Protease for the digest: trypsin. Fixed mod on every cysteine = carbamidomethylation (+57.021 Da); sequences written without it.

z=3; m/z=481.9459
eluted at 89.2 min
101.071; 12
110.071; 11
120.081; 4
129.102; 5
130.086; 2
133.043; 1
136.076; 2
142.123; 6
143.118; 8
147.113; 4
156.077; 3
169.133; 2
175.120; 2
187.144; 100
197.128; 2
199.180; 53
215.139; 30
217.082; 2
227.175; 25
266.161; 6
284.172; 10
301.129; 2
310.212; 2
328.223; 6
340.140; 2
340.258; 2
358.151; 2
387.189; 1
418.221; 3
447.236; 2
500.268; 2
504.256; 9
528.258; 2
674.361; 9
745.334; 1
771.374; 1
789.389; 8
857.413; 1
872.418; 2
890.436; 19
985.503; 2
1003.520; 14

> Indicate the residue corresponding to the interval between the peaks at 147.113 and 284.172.
A residue mass of 137.059, that of histidine (H), matches the observed gap of 137.059.

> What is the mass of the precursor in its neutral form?
1442.816 Da, found by subtracting 1.00728 from the m/z and multiplying the difference by 3.

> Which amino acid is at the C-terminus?
Lysine (K)

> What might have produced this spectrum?
TLLIITDGIGYHK
Certainty: confident
Next best: none found

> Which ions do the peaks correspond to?
110.071 Imm-H | 129.102 y1-18 | 130.086 y1-17 | 136.076 Imm-Y | 147.113 y1 | 187.144 a2 | 197.128 b2-18 | 199.180 internal-LL-28 | 215.139 b2 | 217.082 internal-TD | 227.175 internal-LL | 266.161 y2-18 | 284.172 y2 | 301.129 internal-YH | 310.212 b3-18 | 328.223 b3 | 340.258 internal-LLI | 358.151 internal-GYH | 387.189 internal-ITDG | 447.236 y3 | 504.256 y4 | 674.361 y6 | 771.374 y7-18 | 789.389 y7 | 872.418 y8-18 | 890.436 y8 | 985.503 y9-18 | 1003.520 y9

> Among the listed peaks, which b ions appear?
b2 and b3.

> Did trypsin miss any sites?
Zero missed sites.